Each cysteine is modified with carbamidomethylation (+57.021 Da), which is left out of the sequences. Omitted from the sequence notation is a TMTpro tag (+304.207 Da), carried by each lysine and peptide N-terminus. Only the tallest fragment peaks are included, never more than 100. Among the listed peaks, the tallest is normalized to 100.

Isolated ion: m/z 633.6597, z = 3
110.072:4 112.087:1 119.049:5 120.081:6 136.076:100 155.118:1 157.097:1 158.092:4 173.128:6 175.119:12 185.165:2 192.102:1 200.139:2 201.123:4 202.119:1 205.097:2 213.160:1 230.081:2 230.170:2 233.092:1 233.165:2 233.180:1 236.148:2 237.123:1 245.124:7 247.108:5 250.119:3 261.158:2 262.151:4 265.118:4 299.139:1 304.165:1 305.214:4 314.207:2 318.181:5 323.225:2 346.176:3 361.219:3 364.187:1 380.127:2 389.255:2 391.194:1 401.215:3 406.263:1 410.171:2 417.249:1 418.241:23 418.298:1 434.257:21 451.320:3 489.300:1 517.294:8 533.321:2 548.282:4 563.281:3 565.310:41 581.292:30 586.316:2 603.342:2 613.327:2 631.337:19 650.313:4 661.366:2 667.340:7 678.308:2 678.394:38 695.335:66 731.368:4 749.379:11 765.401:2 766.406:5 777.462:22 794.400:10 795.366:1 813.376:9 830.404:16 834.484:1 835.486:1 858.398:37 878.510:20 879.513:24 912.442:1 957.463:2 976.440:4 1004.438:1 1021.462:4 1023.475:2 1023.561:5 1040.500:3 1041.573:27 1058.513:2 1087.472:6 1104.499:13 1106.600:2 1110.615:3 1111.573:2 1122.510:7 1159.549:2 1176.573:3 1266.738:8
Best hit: EM(ox)NYYTVLFGVSR
Reliability: 99%
Alternative assignments: none in contention
Formula: C80[13C]7H132N18[15N]2O25S
Error: +0.2 ppm
Matched intensity: 81%
Backbone bonds with an ion: 12 of 12
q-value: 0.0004
Source protein: Citrate synthase (CS, A0A9F2Q3X3)
Location: 419-431
Organism: Python bivittatus
Observed mass: 1897.957 Da
Stretches of unproven order: none
Fragment matches: Imm-R-NH3 at 112.087, Imm-F at 120.081, Imm-Y at 136.076, internal GV at 157.097, y(1)-NH3 at 158.092, internal TV-CO at 173.128, y(1) at 175.119, internal VL-CO at 185.165, internal TV at 201.123, internal FG at 205.097, internal VL at 213.160, internal LF-CO at 233.165, internal YT-CO at 237.123, y(2)-NH3 at 245.124, internal YT-H2O at 247.108, internal LF at 261.158, y(2) at 262.151, internal YT at 265.118, internal FGV at 304.165, intact tag at 305.214, internal TVL at 314.207, internal LFG at 318.181, internal YTV-H2O at 346.176, y(3) at 361.219, internal YTV at 364.187, internal FGVS at 391.194, y(4)-NH3 at 401.215, a(1) at 406.263, internal VLFG at 417.249, y(4) at 418.241, b(1) at 434.257, b(2)-CH4SO at 517.294, y(5)-NH3 at 548.282, b(2)-H2O at 563.281, y(5) at 565.310, b(2) at 581.292, b(3)-CH4SO at 631.337, y(6)-NH3 at 661.366, a(3) at 667.340, b(3)-NH3 at 678.308, y(6) at 678.394, b(3) at 695.335, y(7) at 777.462, b(4)-CH4SO at 794.400, a(4) at 830.404, b(4) at 858.398, y(8) at 878.510, b(5)-CH4SO at 957.463, b(5)-NH3 at 1004.438, b(5) at 1021.462, y(9)-H2O at 1023.561, y(9) at 1041.573, b(6)-CH4SO at 1058.513, b(6)-H2O at 1104.499, b(6) at 1122.510

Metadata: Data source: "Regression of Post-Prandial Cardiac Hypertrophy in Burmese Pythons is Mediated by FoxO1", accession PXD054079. Derived from Python bivittatus. Peptides were produced with trypsin as the protease. Acquisition instrument: Q Exactive HF-X. Peaks come from MaxQuant's processed lists, in which most multiply charged fragments are given as 1+.